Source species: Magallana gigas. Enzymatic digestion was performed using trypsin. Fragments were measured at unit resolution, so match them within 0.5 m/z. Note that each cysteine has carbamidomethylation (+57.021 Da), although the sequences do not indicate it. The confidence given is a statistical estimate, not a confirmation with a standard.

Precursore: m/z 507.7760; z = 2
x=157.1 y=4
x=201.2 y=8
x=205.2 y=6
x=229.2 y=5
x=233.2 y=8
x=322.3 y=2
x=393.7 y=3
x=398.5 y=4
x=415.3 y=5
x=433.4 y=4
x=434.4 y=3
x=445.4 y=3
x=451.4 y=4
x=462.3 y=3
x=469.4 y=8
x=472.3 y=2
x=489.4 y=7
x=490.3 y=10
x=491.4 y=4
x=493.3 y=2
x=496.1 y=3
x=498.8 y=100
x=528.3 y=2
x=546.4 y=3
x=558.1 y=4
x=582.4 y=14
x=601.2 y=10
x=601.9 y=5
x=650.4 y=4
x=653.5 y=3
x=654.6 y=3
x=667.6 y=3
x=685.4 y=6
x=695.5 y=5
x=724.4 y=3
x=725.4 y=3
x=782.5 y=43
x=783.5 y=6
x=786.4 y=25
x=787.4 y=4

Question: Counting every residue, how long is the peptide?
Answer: It contains 8 residues.

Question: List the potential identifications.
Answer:
1. TMSIIFFR	99%

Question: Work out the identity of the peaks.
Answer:
322.3,y2
469.4,y3
582.4,y4
695.5,y5
782.5,y6
233.2,b2
433.4,b4
546.4,b5
157.1,y1-H2O
451.4,y3-H2O
415.3,b4-H2O
528.3,b5-H2O
205.2,a2
498.8,prec-H2O++
783.5,y6 isotope

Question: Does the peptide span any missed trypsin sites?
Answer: The peptide contains none.

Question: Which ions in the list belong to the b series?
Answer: b2, b4 and b5.

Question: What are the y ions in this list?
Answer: y2, y3, y4, y5 and y6.

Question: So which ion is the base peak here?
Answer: The annotation at m/z 498.8 is prec-H2O++, which stands for the whole peptide after loss of water.